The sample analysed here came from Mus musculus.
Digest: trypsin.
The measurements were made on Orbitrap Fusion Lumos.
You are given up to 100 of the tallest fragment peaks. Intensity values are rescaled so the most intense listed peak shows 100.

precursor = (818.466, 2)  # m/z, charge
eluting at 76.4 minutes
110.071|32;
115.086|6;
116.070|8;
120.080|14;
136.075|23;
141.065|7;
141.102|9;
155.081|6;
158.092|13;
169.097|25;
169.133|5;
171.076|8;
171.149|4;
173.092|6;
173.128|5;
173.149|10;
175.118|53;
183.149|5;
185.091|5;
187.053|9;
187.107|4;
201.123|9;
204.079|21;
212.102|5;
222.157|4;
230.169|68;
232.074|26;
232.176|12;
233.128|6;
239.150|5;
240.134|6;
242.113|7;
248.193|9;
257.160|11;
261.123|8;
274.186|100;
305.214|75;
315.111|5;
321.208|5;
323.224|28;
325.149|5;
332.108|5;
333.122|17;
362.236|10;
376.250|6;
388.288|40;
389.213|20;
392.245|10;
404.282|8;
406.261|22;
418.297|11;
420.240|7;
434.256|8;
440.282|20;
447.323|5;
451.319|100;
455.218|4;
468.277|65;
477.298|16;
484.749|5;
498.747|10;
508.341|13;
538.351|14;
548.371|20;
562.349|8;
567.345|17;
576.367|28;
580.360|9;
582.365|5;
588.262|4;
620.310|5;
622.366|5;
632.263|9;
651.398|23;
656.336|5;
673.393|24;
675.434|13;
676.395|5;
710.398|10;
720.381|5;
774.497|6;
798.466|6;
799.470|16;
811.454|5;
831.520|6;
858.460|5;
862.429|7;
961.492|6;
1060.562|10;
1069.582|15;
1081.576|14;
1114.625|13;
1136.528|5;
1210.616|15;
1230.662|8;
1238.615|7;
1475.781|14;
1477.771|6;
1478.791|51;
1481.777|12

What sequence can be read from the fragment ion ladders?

Precursor record: m/z 818.466 | charge 2+ | neutral mass 1634.917 Da.

y series (read from the C-terminus; start 19.018, water plus a proton):
y1 175.118: +156.100 = R
y2 274.186: +99.068 = V
y3 389.213: +115.027 = D
y ion 862.429: +473.216 = an unread stretch
y ion 961.492: +99.063 = V
y ion 1060.562: +99.070 = V
y ion 1230.662: +170.100 = possibly A + V, or G + L/I
From the final y ion to the full peptide (MH+): 405.26 = T with the terminal +304.21

b ions in order from the N-terminus, measured from a proton (1.007):
b1 406.261: +405.254 = T with the terminal +304.21
b2 477.298: +71.037 = A
b3 576.367: +99.069 = V
b4 675.434: +99.067 = V
b5 774.497: +99.063 = V
b6 831.520: +57.023 = G

Between the cleavages of b 831.520 and y 389.213, by the precursor mass: 416.20 = an unread stretch

Combined: (+304.21)-TAVVVG(416.20 Da)DVR. These steps give only the mass of each gap.

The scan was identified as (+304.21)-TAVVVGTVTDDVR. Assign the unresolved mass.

416.20: TVTD, 416.191 by calculation
Whole peptide: calculated 1634.916 Da, measured 1634.917.

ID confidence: 0.99
Peaks accounted for:
mz,ion
158.092,y1-NH3
175.118,y1
257.160,y2-NH3
274.186,y2
305.214,cleaved tag
332.108,internal TDD
389.213,y3
406.261,b1
477.298,b2
548.371,a3
576.367,b3
588.262,y5-NH3
675.434,b4
774.497,b5
831.520,b6
862.429,y8
961.492,y9
1060.562,y10
1230.662,y12